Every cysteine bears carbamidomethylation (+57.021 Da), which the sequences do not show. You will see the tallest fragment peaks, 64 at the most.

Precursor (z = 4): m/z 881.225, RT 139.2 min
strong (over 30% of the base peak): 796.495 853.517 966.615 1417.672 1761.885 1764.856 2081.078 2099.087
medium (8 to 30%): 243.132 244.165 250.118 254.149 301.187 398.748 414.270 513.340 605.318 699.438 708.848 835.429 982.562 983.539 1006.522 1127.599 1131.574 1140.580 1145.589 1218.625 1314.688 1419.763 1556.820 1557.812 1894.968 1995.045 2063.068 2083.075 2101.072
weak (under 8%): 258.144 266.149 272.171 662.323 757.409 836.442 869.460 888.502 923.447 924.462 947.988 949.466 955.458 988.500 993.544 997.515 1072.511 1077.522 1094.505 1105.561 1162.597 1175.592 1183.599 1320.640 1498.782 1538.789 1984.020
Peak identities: {"244.165": "y2 +PK", "301.187": "y3 +G", "414.270": "y4 +I", "513.340": "y5 +V", "699.438": "y7 +SV", "796.495": "y8 +P", "398.748": "y8^2", "853.517": "y9 +G", "966.615": "y10 +L", "983.539": "y20^2", "243.132": "b2 +EL", "923.447": "b9", "1094.505": "b11 +GN", "1419.763": "b14 +VLI", "1556.820": "b15 +H", "1006.522": "b20^2", "2099.087": "b21 +S", "1175.592": "b12-18", "1538.789": "b15-18", "869.460": "b17-17^2", "1894.968": "b19-18", "947.988": "b19-18^2", "1995.045": "b20-17", "997.515": "b20-18^2", "2081.078": "b21-18", "1140.580": "b23-17^2", "258.144": "int ASV", "1557.812": "b15 M+1"}
Proposed peptides:
* ELATGSNIHGNVLIHPTASVSPTCVLGPSVVIGPK, high, 90%
Mods: only the fixed ones; Elemental formula: C155H257N43O48S; Calculated monoisotopic mass: 3520.8712 Da; Cleavages seen: 15 of 34; Stretches of unproven order: E1-L2, A3-H9, G10-N11, V12-I14, P16-V20, P22-V25, S29-V30, P34-K35

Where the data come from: Species of origin: Schistosoma mansoni. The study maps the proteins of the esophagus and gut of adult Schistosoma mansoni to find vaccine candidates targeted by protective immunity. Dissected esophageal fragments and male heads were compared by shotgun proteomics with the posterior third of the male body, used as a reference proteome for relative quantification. Conditions of this sample: material: male posterior third (back end); time: adult, 45 days after mouse infection; sex: male. Enzymatic digestion was performed using trypsin.